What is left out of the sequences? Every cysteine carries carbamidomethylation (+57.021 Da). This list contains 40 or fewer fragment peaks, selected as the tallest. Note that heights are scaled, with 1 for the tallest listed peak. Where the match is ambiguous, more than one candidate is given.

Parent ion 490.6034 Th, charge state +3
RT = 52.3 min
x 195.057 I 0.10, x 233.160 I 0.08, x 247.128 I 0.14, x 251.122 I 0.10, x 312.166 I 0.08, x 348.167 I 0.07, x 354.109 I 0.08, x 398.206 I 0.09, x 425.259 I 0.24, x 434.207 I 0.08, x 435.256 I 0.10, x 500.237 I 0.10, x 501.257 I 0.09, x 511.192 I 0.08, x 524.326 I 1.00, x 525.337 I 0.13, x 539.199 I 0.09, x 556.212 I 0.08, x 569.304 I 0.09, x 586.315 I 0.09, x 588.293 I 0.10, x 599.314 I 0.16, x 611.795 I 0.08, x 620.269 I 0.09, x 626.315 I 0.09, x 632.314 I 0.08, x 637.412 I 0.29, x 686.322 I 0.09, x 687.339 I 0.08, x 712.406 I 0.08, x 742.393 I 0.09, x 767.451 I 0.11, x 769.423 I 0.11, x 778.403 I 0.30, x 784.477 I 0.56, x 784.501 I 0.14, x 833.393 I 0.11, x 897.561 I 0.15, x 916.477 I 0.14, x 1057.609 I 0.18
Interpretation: IANNCIFIVIHR 0.99
Chemical formula: C66H108N20O16S
Mass error: -6.1 ppm
Share of listed intensity explained: 46%
Bonds covered: 6 of 11
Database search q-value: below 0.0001
Source protein: Phosphatidylinositol 4,5-bisphosphate 3-kinase catalytic subunit gamma isoform (PIK3CG, P48736)
Residues: 215-226
Residues whose order the peaks leave open: I1-N3, N4-C5, I10-R12
What each peak is: {"425.259": "y3", "524.326": "y4", "556.212": "b5-NH3", "586.315": "y9^2+", "637.412": "y5", "686.322": "b6", "767.451": "y6-NH3", "784.477": "y6", "833.393": "b7", "897.561": "y7"}

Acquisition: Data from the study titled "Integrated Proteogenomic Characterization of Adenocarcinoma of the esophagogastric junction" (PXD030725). Derived from Homo sapiens. Sample details: material: esophagogastric junction tissue. The protease here was trypsin. Tandem mass spectra were obtained on autoflex.